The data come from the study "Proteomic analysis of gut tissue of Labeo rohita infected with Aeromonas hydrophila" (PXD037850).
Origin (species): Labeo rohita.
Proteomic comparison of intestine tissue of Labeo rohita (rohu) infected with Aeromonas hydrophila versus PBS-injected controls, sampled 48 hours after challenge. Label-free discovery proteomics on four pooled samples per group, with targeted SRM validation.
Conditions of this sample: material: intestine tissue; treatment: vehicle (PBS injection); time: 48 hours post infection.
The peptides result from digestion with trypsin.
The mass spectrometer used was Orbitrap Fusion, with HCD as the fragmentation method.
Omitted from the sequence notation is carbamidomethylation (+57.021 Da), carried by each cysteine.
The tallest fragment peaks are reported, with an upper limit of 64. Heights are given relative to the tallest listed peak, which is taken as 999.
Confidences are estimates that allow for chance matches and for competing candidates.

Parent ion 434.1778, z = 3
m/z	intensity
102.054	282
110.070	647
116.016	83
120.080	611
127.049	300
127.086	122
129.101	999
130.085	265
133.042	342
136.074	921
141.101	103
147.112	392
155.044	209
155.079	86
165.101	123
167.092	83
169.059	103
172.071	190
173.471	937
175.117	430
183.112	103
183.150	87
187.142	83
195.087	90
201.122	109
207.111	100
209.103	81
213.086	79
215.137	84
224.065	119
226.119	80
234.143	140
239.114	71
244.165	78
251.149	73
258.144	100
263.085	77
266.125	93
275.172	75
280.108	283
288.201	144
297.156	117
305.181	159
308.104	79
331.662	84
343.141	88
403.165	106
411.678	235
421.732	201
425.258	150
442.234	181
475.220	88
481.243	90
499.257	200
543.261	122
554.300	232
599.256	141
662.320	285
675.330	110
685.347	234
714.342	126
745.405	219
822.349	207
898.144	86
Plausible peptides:
  GNCFCYGHASK: confident
Modified residues: only the fixed ones; Elemental formula: C54H77N17O17S2; Share of listed intensity explained: 49%; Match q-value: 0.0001; Precursor neutral mass: 1299.512 Da; Stretches of unproven order: G1-N2, C3-F4
Interpreted peaks: 147.112 (y1); 234.143 (y2); 305.181 (y3); 442.234 (y4); 499.257 (y5); 662.320 (y6); 331.662 (y6++); 822.349 (y7); 411.678 (y7++); 172.071 (b2); 129.101 (y1-H2O); 130.085 (y1-NH3); 481.243 (y5-H2O); 403.165 (y7-NH3++); 155.044 (b2-NH3); 266.125 (int. GHA); 110.070 (imm. H); 120.080 (imm. F); 133.042 (imm. C(cam)); 136.074 (imm. Y)